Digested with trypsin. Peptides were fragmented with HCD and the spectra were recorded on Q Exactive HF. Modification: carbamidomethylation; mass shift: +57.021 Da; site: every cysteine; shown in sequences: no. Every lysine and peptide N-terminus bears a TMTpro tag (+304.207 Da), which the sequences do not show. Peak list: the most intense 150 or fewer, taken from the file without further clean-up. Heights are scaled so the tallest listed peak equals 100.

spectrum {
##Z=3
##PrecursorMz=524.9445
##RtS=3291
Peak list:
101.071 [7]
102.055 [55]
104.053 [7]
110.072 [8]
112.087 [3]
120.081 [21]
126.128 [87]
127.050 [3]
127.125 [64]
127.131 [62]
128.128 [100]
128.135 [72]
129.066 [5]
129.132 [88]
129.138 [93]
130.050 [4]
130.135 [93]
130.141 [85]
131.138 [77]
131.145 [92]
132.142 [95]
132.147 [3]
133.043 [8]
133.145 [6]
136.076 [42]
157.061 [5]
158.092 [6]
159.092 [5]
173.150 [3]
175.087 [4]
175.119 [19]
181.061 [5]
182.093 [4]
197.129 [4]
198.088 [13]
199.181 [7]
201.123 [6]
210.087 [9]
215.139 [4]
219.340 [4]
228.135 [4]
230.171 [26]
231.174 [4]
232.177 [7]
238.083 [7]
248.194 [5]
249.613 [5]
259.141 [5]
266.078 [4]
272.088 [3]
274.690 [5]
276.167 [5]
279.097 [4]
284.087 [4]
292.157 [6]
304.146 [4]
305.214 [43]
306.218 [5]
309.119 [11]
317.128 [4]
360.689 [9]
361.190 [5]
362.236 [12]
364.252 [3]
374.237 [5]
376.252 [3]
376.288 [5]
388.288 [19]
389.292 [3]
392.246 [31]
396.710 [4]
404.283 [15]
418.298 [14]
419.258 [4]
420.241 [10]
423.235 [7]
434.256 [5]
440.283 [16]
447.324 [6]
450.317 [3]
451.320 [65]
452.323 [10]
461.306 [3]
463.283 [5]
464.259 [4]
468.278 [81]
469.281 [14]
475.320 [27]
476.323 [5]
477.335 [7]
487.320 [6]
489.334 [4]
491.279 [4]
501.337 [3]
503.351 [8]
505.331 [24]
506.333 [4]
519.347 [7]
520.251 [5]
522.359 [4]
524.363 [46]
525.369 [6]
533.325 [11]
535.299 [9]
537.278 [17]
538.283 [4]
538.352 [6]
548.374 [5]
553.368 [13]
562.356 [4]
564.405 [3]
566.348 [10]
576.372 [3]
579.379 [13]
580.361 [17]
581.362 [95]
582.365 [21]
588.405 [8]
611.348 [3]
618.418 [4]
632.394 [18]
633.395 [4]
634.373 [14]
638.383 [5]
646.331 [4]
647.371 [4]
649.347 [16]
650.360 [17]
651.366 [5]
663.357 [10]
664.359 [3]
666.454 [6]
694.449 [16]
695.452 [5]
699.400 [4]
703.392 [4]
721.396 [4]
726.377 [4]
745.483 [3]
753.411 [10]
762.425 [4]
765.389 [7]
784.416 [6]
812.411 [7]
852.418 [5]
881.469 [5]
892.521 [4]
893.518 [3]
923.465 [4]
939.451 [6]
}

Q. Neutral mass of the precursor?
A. By the relation M = (m/z − 1.00728) × 3, M is 1571.812 Da.

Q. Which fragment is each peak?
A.
128.128 reporter
132.142 reporter
130.135 reporter
129.138 reporter
131.145 reporter
129.132 reporter
126.128 reporter
130.141 reporter
131.138 reporter
128.135 reporter
127.125 reporter
127.131 reporter
102.055 imm(E)
305.214 intact tag
392.246 b1
505.331 b2
120.081 imm(F)
175.119 y1
537.278 y4
650.360 y5
634.373 b3
765.389 y6
423.235 y3
477.335 a2
158.092 y1-NH3
487.320 b2-H2O
133.145 reporter
939.451 y8
306.218 intact tag iso1
520.251 y4-NH3
651.366 y5 iso1
852.418 y7
276.167 y2
259.141 y2-NH3
923.465 b6
703.392 b4-H2O
506.333 b2 iso1
538.283 y4 iso1
112.087 imm(R-NH3)
132.147 reporter
364.252 a1

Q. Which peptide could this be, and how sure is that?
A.
- SIESSDLNFTR (prob. 99%)
Probable second peptide in the scan: GETGYVQAAFAR [z=3] - y4 464.259, b2 491.279, y5 535.299, b4 649.347, y6 663.357, y7 762.425, b5 812.411